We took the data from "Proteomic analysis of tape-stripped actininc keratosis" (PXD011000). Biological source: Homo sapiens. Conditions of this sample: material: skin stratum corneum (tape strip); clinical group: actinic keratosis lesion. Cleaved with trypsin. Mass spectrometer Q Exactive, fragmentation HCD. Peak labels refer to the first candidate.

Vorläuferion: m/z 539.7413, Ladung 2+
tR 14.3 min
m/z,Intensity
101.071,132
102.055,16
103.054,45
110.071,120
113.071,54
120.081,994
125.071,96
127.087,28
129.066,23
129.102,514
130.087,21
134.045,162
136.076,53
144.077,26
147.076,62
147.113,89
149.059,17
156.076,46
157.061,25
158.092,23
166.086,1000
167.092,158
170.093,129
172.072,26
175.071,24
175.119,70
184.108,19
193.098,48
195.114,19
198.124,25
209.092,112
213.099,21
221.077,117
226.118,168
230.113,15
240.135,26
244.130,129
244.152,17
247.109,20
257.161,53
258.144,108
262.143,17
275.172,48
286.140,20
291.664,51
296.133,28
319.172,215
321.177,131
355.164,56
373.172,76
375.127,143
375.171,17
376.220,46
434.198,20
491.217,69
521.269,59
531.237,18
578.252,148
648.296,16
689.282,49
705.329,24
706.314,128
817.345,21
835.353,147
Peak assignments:
319.172 → y3
226.118 → b2-H2O
578.252 → y6
835.353 → y8
101.071 → Imm-Q
244.130 → b2
706.314 → y7
373.172 → b3
175.119 → y1
491.217 → y5
355.164 → b3-H2O
689.282 → y7-NH3
158.092 → y1-NH3
817.345 → b8
434.198 → y4
531.237 → parent-NH3^2
102.055 → Imm-E
Ranking:
  DKEQSGDGSR - confident, 99%
PTMs: none | Elemental formula: C40H67N15O20 | Monoisotopic mass: 1077.4687 Da | Precursor error: -0.6 ppm | Explained intensity: 23% | Cleavages seen: 8 of 9 | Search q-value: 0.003 | Taxon: Homo sapiens | Observed mass: 1077.468 Da | Termini: one end was not made by the enzyme